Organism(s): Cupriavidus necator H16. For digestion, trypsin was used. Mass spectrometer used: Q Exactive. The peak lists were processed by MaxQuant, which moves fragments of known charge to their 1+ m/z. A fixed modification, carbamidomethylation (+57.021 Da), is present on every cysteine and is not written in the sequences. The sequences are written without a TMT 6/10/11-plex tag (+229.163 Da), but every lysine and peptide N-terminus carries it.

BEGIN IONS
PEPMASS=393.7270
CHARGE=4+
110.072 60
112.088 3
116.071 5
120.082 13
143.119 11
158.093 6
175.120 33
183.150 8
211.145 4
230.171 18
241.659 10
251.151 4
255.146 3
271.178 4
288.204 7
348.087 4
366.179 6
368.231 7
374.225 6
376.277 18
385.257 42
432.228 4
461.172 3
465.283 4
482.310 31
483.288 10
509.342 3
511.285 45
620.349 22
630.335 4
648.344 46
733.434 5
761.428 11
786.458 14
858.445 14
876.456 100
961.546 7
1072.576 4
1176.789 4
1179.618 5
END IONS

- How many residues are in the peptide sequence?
  Its length is 12 residues.

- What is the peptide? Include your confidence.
  #1 SGHHLDITPPLR (0.99)

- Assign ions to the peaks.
    110.072 immonium H
  112.088 immonium R-NH3
  158.093 y1-NH3
  175.120 y1
  183.150 int(PL-CO)
  211.145 int(PL)
  230.171 intact tag
  241.659 y4(2+)
  251.151 int(HL)
  271.178 y2-NH3
  288.204 y2
  366.179 int(HLD)
  368.231 y3-NH3
  374.225 b2
  385.257 y3
  465.283 y4-NH3
  482.310 y4
  483.288 a3
  511.285 b3
  620.349 a4
  630.335 b4-H2O
  648.344 b4
  733.434 a5
  761.428 b5
  858.445 b6-H2O
  876.456 b6
  1072.576 b8-H2O

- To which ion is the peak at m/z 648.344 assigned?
  m/z 648.344, ion b4, the first 4 residues (SGHH), charge 1+.

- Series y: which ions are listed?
  y1, y2, y3 and y4.

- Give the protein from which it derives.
  Ribosome hibernation promoting factor (hpf, P28613), residues 6 to 17.